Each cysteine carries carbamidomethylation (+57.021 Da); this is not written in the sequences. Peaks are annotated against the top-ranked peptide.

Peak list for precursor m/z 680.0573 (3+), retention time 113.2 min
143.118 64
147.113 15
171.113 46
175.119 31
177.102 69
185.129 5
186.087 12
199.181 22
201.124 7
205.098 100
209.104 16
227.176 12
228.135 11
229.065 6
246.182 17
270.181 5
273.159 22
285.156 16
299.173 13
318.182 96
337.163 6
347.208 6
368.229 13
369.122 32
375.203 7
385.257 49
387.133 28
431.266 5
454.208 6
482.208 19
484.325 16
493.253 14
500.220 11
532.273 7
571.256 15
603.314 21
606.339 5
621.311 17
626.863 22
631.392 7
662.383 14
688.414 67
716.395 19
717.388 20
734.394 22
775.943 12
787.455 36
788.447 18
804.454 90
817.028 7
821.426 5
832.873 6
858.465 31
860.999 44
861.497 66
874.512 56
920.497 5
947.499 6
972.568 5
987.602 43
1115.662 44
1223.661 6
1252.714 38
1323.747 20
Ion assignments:
- 175.12: y1
- 385.26: y3
- 484.33: y4
- 631.39: y5
- 688.41: y6
- 874.51: y8
- 987.60: y9
- 1115.66: y10
- 1252.71: y11
- 626.86: y11^2+
- 1323.75: y12
- 662.38: y12^2+
- 775.94: y15^2+
- 804.45: y16^2+
- 861.00: y17^2+
- 205.10: b2
- 318.18: b3
- 431.27: b4
- 368.23: y3-NH3
- 177.10: a2
- 143.12: int LG-CO
- 171.11: int LG
- 186.09: int GGA
- 199.18: int IL-CO
- 201.12: int LS
- 209.10: int AH
- 227.18: int IL
- 228.14: int LGG
- 285.16: int GGAV
- 299.17: int LGGA
- 337.16: int AHQ
- 861.50: y17^2+ isotope
Call: GFILGGAVAHQLSVGFVPIR
Est. probability: 99%
Next best: n/a
Modifications: none | Formula: C96H152N26O23 | Monoisotopic mass: 2037.1524 Da | Bond coverage: 14 of 19 | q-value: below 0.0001 | Protein: Adenine phosphoribosyltransferase (apt, A1B843) | Residues: 71-90 | Taxon: Paracoccus denitrificans

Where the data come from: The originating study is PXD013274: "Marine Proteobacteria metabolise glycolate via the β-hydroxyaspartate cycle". The analysed material came from Paracoccus denitrificans PD1222. Conditions of this sample: strain: PD1222; material: cells; time: mid-exponential phase; extract: SDS lysate, tryptic peptides (SP3). Protease used: trypsin. Spectra from Q Exactive.